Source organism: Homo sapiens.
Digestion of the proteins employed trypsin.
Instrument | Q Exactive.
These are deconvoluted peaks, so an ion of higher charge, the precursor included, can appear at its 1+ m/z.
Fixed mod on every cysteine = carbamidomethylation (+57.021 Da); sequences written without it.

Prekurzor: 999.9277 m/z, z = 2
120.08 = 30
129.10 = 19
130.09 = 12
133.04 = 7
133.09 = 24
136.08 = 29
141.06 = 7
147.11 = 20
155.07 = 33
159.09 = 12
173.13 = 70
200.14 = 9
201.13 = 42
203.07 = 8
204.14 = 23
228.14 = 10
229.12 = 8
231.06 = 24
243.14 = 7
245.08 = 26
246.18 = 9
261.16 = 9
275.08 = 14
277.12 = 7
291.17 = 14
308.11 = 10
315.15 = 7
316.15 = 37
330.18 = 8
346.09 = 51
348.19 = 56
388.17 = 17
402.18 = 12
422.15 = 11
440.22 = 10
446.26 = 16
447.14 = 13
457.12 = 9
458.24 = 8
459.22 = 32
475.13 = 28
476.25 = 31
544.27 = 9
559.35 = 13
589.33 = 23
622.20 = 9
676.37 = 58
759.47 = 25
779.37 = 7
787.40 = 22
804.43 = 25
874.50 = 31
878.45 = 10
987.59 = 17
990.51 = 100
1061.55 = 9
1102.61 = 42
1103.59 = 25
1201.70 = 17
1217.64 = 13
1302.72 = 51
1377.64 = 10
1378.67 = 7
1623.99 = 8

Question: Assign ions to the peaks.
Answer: 147.11 -> y1; 204.14 -> y2; 291.17 -> y3; 348.19 -> y4; 476.25 -> y5; 589.33 -> y6; 676.37 -> y7; 804.43 -> y8; 990.51 -> y9; 1103.59 -> y10; 1217.64 -> y11; 231.06 -> b2; 346.09 -> b3; 475.13 -> b4; 622.20 -> b5; 129.10 -> y1-H2O; 130.09 -> y1-NH3; 330.18 -> y4-H2O; 458.24 -> y5-H2O; 459.22 -> y5-NH3; 787.40 -> y8-NH3; 457.12 -> b4-H2O; 203.07 -> a2; 447.14 -> a4; 173.13 -> internal SL-CO; 200.14 -> internal NI-CO; 201.13 -> internal SL; 228.14 -> internal NI; 245.08 -> internal DE; 275.08 -> internal CN; 308.11 -> internal FC; 315.15 -> internal WQ; 388.17 -> internal CNI; 402.18 -> internal WQS; 422.15 -> internal FCN; 120.08 -> immonium F; 133.04 -> immonium C(cam); 159.09 -> immonium W

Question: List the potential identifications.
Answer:
* DDDEFCNIWQSLQGSGK (confidence 99%)